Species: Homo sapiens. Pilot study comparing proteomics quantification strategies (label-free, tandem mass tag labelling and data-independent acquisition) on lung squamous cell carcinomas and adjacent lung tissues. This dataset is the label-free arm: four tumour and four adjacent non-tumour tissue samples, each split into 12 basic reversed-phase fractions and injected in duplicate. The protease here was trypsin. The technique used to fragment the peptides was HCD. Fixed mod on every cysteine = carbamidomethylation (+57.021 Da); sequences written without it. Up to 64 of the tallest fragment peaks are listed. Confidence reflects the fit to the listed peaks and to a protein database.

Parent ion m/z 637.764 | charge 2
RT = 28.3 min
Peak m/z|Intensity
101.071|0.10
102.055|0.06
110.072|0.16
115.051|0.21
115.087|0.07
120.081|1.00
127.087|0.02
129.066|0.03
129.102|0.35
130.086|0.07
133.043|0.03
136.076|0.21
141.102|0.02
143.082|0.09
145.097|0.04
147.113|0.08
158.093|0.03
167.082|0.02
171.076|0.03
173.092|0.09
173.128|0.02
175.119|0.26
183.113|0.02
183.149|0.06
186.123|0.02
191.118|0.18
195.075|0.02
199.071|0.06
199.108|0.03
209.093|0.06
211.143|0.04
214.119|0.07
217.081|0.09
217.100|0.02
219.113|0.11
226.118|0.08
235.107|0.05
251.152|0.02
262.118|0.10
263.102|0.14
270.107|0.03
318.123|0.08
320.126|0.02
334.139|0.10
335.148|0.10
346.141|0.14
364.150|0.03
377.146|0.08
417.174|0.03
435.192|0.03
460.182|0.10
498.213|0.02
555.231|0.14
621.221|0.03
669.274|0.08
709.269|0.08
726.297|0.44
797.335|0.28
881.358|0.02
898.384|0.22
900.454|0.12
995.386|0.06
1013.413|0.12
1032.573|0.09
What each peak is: 175.119 y1 +R, 335.148 y2 +C, 498.213 y3 +Y, 555.231 y4 +G, 669.274 y5 +N, 726.297 y6 +G, 797.335 y7 +A, 898.384 y8 +T, 1013.413 y9 +D, 115.051 b1 +[+43.0058]-A, 262.118 b2 +F, 377.146 b3 +D, 158.093 y1-NH3, 318.123 y2-NH3, 709.269 y6-NH3, 881.358 y8-NH3, 460.182 b4-H2O, 101.071 internal AG-CO, 129.066 internal AG, 145.097 internal TA-CO, 173.092 internal TA, 199.071 internal DT-H2O, 217.081 internal DT, 235.107 internal FD-CO, 263.102 internal FD, 346.141 internal FDT-H2O, 364.150 internal FDT, 120.081 F immonium, 133.043 C(cam) immonium, 136.076 Y immonium
Proposed peptide: [+43.0058]-AFDTAGNGYCR, 99%
Chemical formula: C52H75N17O19S
Explained intensity: 66%